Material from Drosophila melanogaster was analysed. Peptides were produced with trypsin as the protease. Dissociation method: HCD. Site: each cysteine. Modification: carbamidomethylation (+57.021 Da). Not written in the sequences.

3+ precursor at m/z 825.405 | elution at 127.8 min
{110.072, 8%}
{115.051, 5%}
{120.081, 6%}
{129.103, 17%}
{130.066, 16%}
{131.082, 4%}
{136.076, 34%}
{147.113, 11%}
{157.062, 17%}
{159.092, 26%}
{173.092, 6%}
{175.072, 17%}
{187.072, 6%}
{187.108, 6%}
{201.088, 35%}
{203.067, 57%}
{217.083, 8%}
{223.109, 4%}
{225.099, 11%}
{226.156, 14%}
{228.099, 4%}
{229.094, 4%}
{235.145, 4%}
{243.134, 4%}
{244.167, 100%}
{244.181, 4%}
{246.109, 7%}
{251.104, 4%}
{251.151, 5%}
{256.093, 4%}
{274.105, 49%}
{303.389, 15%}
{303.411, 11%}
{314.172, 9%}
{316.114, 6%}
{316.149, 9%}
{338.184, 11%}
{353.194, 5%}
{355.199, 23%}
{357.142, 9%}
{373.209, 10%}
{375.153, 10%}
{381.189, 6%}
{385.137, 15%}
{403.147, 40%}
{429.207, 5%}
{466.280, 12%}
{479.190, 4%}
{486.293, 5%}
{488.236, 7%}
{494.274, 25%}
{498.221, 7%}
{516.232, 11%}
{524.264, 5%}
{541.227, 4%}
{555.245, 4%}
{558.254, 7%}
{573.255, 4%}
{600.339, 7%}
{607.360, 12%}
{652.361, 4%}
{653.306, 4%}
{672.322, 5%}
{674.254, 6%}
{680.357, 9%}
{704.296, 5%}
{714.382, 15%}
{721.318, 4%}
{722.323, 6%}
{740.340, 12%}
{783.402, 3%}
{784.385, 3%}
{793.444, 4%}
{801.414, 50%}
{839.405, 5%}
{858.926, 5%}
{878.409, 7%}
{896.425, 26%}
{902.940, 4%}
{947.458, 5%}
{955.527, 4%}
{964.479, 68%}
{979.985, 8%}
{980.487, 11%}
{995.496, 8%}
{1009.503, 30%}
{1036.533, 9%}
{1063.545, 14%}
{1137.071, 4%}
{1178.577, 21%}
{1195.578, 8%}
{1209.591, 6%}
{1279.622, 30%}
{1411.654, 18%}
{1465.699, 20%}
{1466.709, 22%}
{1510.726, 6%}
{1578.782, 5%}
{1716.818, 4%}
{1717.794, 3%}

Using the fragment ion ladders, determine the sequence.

Neutral mass 2473.193 Da (precursor m/z 825.405, 3+).

The y series goes from the C-terminus, and its starting value is water plus a proton (19.018):
y1 147.113: +128.095 = K
y2 244.167: +97.054 = P
y3 373.209: +129.042 = E
y4 486.293: +113.084 = L/I
y5 600.339: +114.046 = N
y6 714.382: +114.043 = N
y7 801.414: +87.032 = S
y8 964.479: +163.065 = Y
y9 1063.545: +99.066 = V
y10 1178.577: +115.032 = D
y11 1279.622: +101.045 = T
y12 1465.699: +186.077 = W
y13 1578.782: +113.083 = L/I
Remaining mass between the last y ion and MH+: 895.42 = an unassigned stretch

b ions in order from the N-terminus, measured from a proton (1.007):
b2 203.067: +202.060 = maybe A + M, or D + S; order not shown
b3 274.105: +71.038 = A
b4 403.147: +129.042 = E
b5 516.232: +113.085 = L/I
b6 573.255: +57.023 = G
b7 672.322: +99.067 = V
b? 1009.503: +337.181 = an unassigned stretch
b? 1195.578: +186.075 = W
b? 1411.654: +216.076 = maybe D + T, or E + S; order not shown
b? 1510.726: +99.072 = V

Given the precursor mass, the b ion at 672.322 and the y ion at 1578.782 break bonds that are 224.10 apart: maybe H + S; order not shown

Putting the steps together: [gap 202.060]AELGV[gap 224.10]LWTDVYSNNLEPK. This is not a full sequence. Mass does not tell L from I, so L stands for either.

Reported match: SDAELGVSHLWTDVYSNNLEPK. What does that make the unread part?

202.060 Da is SD, whose residues add up to 202.059.
224.10 Da is SH, whose residues add up to 224.091.
The peptide's calculated mass is 2473.176 Da.

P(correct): 99%
Peak labels:
110.072 → immonium H
129.103 → y1-H2O
136.076 → immonium Y
147.113 → y1
159.092 → immonium W
173.092 → internal AE-CO
175.072 → a2
187.072 → internal DA
187.108 → y3²⁺
201.088 → internal AE
203.067 → b2
217.083 → internal TD
223.109 → internal YS-CO
225.099 → internal SH
226.156 → y2-H2O
229.094 → internal NN
243.134 → internal EL
244.167 → y2
246.109 → a3
251.104 → internal YS
251.151 → internal HL
256.093 → b3-H2O
274.105 → b3
314.172 → internal AEL
316.114 → internal DAE
338.184 → internal SHL
355.199 → y3-H2O
373.209 → y3
375.153 → a4
381.189 → internal GVSH
385.137 → b4-H2O
403.147 → b4
479.190 → internal YSNN
486.293 → y4
488.236 → a5
498.221 → b5-H2O
516.232 → b5
524.264 → internal SHLW
555.245 → b6-H2O
573.255 → b6
600.339 → y5
672.322 → b7
714.382 → y6
783.402 → y7-H2O
784.385 → y7-NH3
801.414 → y7
878.409 → b9-H2O
947.458 → y8-NH3
964.479 → y8
979.985 → y17²⁺
980.487 → y17²⁺ iso1
1009.503 → b10
1036.533 → y18²⁺
1063.545 → y9
1178.577 → y10
1195.578 → b11
1279.622 → y11
1411.654 → b13
1465.699 → y12
1466.709 → y12 iso1
1510.726 → b14
1578.782 → y13